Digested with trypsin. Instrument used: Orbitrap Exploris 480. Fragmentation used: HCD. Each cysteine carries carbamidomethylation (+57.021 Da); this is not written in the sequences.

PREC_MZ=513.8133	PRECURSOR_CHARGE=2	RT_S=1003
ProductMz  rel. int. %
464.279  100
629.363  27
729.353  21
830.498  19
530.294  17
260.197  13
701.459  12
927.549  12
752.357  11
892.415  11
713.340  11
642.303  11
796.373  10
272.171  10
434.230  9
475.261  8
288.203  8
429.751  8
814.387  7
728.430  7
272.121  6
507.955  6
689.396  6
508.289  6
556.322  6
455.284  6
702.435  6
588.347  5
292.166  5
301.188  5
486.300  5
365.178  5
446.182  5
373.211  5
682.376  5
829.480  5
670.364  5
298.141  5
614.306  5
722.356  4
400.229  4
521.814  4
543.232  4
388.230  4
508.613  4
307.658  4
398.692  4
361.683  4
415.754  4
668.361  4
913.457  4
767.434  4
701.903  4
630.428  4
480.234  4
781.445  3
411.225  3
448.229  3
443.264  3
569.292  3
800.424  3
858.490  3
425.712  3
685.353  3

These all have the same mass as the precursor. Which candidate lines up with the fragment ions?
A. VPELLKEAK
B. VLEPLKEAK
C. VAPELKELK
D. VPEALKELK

D fits best. For the b and y ions, the match counts are 5 for A, 2 for B, 5 for C and 8 for D.

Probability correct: 0.99
Matched peaks:
260.197	y2
298.141	internal PEA
411.225	internal PEAL
415.754	y7²⁺
464.279	y8²⁺
630.428	y5
668.361	internal PEALKE
701.459	y6
767.434	b7
830.498	y7
927.549	y8
Probable co-eluting peptide: CREPVATVVSAAGPK (3+, m/z 514.61): y3 301.188, y5 443.264, b3 446.182, y6 530.294, b4 543.232, y7 629.363, b5 642.303, b6 713.340, y8 728.430, b7 814.387, y9 829.480, b8 913.457